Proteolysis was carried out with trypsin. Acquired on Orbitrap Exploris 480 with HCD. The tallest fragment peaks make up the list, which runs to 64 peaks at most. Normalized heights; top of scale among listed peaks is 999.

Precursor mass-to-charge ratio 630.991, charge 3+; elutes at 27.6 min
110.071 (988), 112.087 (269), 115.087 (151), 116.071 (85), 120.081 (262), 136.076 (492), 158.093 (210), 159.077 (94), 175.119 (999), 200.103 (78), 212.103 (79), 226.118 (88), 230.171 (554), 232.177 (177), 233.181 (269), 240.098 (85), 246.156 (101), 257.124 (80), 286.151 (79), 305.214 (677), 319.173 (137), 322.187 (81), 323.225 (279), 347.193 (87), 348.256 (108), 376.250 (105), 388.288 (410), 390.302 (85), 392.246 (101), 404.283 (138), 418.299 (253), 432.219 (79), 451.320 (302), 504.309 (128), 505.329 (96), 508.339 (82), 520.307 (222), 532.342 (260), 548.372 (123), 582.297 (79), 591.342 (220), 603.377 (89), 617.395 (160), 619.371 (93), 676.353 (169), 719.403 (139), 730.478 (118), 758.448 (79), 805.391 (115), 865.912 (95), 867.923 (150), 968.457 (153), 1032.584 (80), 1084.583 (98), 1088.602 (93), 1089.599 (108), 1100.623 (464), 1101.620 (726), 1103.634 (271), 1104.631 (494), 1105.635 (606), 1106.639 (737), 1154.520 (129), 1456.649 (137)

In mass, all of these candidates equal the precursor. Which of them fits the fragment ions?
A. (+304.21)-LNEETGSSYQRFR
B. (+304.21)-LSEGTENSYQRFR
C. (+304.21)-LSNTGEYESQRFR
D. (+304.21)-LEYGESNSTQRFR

C, peptide (+304.21)-LSNTGEYESQRFR. For the b and y ions, the match counts are 4 for A, 4 for B, 6 for C and 3 for D.

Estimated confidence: 0.99
Peak annotations: y(1) at 175.119, y(2) at 322.187, y(5)++ at 347.193, b(1) at 418.299, b(2) at 505.329, b(3) at 619.371, y(1)-NH3 at 158.093, y(5)-NH3 at 676.353, y(6)-NH3 at 805.391, y(7)-NH3 at 968.457, y(9)-NH3 at 1154.520, y(12)-NH3 at 1456.649, a(1) at 390.302, R-NH3 immonium at 112.087, F immonium at 120.081, Y immonium at 136.076, tag ion at 305.214